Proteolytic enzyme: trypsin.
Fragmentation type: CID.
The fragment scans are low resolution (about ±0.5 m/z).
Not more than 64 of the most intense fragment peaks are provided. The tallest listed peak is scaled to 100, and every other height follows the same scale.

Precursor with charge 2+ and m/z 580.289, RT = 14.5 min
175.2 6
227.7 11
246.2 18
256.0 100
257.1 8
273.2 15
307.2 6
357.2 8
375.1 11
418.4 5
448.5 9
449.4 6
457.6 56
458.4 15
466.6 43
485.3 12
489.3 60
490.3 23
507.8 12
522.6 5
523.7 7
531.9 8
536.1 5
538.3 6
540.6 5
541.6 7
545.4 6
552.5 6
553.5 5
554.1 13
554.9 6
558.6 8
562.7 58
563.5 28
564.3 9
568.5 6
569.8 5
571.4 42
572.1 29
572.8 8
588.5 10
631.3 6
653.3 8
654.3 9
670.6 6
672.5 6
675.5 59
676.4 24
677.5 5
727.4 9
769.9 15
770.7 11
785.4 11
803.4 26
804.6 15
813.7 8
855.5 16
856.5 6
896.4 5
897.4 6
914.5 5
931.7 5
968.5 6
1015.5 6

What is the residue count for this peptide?
Residue count: 10.

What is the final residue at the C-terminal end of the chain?
R, arginine.

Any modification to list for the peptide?
No, none to report.

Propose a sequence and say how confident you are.
LDQQSVNEAR
Confidence: 99%

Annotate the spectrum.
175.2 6 y1
227.7 11 unknown
246.2 18 y2
256.0 100 unknown
257.1 8 unknown
273.2 15 unknown
307.2 6 unknown
357.2 8 b3
375.1 11 y3
418.4 5 unknown
448.5 9 unknown
449.4 6 unknown
457.6 56 unknown
458.4 15 unknown
466.6 43 y8(2+)
485.3 12 b4
489.3 60 y4
490.3 23 y4 isotope
507.8 12 unknown
522.6 5 unknown
523.7 7 unknown
531.9 8 unknown
536.1 5 unknown
538.3 6 unknown
540.6 5 unknown
541.6 7 unknown
545.4 6 unknown
552.5 6 unknown
553.5 5 unknown
554.1 13 unknown
554.9 6 unknown
558.6 8 unknown
562.7 58 unknown
563.5 28 unknown
564.3 9 unknown
568.5 6 unknown
569.8 5 unknown
571.4 42 p-H2O(2+)
572.1 29 unknown
572.8 8 unknown
588.5 10 y5
631.3 6 unknown
653.3 8 b6-H2O
654.3 9 b6-NH3
670.6 6 unknown
672.5 6 unknown
675.5 59 y6
676.4 24 y6 isotope
677.5 5 unknown
727.4 9 unknown
769.9 15 unknown
770.7 11 unknown
785.4 11 b7
803.4 26 y7
804.6 15 y7 isotope
813.7 8 unknown
855.5 16 unknown
856.5 6 unknown
896.4 5 b8-H2O
897.4 6 b8-NH3
914.5 5 unknown
931.7 5 y8
968.5 6 b9-NH3
1015.5 6 unknown